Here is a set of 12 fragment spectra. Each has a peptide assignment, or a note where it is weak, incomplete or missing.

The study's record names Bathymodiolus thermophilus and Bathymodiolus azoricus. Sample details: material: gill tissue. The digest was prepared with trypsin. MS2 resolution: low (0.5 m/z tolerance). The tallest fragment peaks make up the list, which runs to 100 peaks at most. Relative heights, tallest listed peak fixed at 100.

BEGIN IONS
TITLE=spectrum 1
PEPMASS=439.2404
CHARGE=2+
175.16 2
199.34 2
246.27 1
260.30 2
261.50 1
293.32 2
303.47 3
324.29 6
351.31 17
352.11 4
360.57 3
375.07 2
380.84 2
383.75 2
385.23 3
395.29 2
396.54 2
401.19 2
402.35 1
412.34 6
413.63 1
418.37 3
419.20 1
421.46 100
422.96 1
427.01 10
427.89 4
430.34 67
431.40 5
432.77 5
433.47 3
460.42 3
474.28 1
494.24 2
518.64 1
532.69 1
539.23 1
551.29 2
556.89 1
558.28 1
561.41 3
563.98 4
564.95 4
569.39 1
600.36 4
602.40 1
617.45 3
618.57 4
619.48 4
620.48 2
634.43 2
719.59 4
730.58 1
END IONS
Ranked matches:
- ASTGTTIAR - likely, 75%
- none of these - unlikely, 25%
Fragment ions: [(351.31, "y7-H2O^2"), (418.37, "b5"), (419.20, "b5 iso1"), (430.34, "p-H2O^2"), (460.42, "y4"), (561.41, "y5"), (618.57, "y6"), (719.59, "y7")]

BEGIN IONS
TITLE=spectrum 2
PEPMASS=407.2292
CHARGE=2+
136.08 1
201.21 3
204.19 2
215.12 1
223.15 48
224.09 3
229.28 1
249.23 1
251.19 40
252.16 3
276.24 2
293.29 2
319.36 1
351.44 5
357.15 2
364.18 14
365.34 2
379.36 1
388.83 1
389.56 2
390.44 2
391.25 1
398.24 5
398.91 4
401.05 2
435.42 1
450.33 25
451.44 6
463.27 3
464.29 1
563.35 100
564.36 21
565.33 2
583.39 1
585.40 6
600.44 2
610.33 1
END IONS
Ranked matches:
- SYIVFGK - likely, 65%
- none of these - unlikely, 35%
Fragment ions: [(223.15, "a2"), (251.19, "b2"), (351.44, "y3"), (364.18, "b3"), (365.34, "b3 iso1"), (398.24, "p-H2O^2"), (450.33, "y4"), (451.44, "y4 iso1"), (463.27, "b4"), (464.29, "b4 iso1"), (563.35, "y5"), (564.36, "y5 iso1")]

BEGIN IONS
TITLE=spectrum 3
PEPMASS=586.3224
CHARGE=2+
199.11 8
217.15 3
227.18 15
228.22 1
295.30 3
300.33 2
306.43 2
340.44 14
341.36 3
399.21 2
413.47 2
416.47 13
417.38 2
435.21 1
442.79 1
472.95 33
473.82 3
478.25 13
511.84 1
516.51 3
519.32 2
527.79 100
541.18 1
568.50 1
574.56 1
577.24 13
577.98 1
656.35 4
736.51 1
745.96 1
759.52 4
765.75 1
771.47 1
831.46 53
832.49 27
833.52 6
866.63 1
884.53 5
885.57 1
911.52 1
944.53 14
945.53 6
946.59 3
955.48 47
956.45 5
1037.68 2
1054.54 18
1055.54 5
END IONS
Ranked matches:
- LWIDQDLAVV - probable, 90%
Fragment ions: [(199.11, "y2-H2O"), (217.15, "y2"), (577.24, "p-H2O^2"), (656.35, "b5"), (759.52, "y7"), (884.53, "b7"), (885.57, "b7 iso1"), (955.48, "b8"), (956.45, "b8 iso1"), (1054.54, "b9"), (1055.54, "b9 iso1")]

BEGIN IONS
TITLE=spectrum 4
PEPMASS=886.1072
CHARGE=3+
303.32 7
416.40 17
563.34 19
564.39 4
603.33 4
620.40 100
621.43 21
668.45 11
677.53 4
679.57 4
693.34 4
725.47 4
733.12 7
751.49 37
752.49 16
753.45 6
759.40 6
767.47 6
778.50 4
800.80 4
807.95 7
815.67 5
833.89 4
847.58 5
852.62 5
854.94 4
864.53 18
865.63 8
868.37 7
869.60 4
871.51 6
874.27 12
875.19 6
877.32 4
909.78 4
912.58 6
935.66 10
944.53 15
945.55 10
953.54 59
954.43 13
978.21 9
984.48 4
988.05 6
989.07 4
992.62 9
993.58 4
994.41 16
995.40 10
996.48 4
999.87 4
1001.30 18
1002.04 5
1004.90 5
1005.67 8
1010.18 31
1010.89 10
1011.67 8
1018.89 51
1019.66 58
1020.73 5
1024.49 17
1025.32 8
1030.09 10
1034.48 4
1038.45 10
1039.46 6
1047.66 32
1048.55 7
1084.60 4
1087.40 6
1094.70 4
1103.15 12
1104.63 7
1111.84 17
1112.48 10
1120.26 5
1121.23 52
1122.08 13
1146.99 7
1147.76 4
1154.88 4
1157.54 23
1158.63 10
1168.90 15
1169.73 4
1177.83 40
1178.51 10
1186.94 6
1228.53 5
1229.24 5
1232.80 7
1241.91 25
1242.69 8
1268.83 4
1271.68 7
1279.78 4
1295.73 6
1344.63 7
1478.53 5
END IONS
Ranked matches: not identified

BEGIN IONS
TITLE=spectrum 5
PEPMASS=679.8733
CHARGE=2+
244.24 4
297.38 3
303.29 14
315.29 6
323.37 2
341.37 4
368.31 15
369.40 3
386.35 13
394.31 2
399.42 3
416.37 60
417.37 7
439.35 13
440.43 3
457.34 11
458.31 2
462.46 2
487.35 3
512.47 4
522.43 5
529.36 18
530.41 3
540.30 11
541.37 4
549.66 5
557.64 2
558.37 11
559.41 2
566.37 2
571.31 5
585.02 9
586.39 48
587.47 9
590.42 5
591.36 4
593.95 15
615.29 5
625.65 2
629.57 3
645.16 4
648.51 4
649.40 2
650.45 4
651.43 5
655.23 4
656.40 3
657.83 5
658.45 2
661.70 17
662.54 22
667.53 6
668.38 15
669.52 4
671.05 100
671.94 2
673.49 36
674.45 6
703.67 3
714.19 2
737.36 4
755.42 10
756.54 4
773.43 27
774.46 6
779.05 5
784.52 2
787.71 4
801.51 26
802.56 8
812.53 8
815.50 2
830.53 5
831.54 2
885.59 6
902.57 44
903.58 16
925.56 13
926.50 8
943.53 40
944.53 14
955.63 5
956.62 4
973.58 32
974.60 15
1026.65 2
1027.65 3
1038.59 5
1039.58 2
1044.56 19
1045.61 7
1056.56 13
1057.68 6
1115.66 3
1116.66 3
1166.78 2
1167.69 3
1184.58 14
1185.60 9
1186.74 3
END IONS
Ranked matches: not identified

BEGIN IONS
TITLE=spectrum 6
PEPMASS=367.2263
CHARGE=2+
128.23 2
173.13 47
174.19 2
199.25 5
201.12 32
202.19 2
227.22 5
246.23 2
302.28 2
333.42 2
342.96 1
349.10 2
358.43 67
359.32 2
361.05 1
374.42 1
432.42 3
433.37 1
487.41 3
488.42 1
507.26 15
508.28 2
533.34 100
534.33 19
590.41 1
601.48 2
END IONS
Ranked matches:
- SITVSVK - possible, 60%
- none of these - possible, 40%
Fragment ions: [(173.13, "a2"), (201.12, "b2"), (246.23, "y2"), (302.28, "b3"), (358.43, "p-H2O^2"), (432.42, "y4"), (533.34, "y5"), (534.33, "y5 iso1")]

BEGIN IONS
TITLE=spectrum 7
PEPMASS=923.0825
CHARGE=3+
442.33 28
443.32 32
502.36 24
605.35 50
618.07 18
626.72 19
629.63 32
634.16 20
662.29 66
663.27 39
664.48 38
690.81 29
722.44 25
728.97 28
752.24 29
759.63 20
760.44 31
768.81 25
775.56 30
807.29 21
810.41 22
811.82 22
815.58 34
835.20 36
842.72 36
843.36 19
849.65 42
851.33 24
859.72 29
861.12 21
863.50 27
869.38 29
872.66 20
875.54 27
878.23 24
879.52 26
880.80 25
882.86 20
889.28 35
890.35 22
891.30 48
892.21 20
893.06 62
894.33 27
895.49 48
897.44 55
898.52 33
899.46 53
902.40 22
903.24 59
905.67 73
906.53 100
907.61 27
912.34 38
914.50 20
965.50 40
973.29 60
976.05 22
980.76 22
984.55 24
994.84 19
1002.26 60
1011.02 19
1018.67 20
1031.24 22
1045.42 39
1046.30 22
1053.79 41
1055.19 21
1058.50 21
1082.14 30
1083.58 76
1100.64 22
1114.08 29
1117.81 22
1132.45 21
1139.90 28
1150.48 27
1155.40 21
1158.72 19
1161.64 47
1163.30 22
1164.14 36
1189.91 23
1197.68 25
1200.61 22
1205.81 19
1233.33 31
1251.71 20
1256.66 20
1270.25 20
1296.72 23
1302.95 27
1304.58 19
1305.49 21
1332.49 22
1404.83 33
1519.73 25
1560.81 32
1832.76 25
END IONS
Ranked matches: unknown

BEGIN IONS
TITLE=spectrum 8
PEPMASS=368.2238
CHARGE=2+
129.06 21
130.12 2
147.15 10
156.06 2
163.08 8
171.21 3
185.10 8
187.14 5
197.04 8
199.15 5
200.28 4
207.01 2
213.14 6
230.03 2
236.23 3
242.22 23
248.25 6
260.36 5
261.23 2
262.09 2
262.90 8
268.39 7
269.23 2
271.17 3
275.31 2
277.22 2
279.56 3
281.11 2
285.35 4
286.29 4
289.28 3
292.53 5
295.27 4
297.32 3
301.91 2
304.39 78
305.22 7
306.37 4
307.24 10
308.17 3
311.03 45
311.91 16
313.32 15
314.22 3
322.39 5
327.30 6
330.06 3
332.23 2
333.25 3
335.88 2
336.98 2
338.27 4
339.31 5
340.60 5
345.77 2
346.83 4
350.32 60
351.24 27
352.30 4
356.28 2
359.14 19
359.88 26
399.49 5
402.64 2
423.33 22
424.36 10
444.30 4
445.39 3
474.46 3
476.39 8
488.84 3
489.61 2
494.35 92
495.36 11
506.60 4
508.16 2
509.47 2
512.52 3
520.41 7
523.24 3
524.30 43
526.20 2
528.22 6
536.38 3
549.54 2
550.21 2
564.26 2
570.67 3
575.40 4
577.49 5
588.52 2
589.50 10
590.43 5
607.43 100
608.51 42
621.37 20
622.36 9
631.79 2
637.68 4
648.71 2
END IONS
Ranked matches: unidentified

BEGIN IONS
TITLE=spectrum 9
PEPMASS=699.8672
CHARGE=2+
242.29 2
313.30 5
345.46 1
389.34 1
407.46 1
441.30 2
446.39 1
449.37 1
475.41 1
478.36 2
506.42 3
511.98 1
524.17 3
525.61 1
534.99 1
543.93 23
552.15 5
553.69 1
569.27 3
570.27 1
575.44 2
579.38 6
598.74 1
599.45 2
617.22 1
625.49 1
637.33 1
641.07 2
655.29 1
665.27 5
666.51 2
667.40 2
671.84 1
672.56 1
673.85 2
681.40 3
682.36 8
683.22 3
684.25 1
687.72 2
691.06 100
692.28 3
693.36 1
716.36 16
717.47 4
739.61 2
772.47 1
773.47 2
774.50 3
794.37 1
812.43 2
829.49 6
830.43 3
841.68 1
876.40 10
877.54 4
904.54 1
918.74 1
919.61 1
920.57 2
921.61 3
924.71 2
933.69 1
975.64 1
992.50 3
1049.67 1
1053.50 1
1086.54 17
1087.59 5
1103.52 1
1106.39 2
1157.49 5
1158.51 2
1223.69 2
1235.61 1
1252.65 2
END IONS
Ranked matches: unknown

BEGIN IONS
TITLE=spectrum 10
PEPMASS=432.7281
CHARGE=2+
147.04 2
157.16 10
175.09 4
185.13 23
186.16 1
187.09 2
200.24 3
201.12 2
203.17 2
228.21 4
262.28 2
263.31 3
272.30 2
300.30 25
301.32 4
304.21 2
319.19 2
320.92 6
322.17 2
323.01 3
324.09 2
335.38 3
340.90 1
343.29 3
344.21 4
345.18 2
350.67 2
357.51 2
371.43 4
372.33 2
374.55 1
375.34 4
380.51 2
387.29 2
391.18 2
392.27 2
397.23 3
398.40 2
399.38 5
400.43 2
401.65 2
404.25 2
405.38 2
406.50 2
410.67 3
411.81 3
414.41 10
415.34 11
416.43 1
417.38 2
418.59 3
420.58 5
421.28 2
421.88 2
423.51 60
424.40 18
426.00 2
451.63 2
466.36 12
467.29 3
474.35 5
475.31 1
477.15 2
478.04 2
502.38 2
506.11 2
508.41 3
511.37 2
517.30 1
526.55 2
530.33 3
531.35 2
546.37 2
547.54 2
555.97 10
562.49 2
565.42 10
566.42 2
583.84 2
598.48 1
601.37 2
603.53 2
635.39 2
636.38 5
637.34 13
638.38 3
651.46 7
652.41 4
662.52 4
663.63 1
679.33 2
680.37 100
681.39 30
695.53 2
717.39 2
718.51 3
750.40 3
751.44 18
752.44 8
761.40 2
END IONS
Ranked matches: unidentified

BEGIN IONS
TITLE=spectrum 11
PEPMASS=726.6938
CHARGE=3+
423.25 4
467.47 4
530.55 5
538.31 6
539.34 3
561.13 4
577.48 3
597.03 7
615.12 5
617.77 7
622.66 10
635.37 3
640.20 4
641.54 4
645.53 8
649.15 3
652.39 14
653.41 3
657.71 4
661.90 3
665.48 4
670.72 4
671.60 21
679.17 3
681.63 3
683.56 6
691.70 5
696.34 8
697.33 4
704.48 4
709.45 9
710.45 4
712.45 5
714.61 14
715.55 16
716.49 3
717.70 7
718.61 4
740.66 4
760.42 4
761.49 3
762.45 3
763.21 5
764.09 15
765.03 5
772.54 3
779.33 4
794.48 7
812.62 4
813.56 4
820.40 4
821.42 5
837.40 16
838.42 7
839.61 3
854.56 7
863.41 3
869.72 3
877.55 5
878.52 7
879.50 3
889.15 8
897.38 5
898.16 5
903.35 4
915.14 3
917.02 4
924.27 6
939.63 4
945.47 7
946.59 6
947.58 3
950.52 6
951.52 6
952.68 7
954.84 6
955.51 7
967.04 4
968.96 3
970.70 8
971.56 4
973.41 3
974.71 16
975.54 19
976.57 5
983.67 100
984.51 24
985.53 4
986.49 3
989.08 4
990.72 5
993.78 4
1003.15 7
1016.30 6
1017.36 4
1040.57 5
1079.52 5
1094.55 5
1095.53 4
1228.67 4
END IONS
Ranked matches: unidentified

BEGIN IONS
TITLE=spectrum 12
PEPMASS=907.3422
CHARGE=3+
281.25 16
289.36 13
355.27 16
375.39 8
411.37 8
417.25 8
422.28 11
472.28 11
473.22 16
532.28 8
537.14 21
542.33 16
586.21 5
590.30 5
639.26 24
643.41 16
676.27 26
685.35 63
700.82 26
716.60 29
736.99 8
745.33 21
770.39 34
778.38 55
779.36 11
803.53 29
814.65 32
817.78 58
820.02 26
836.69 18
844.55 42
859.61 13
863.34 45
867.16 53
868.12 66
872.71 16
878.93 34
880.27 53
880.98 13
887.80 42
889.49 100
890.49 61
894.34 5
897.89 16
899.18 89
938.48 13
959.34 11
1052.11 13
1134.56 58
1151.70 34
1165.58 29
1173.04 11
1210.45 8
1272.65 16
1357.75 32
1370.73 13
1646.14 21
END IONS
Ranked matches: unidentified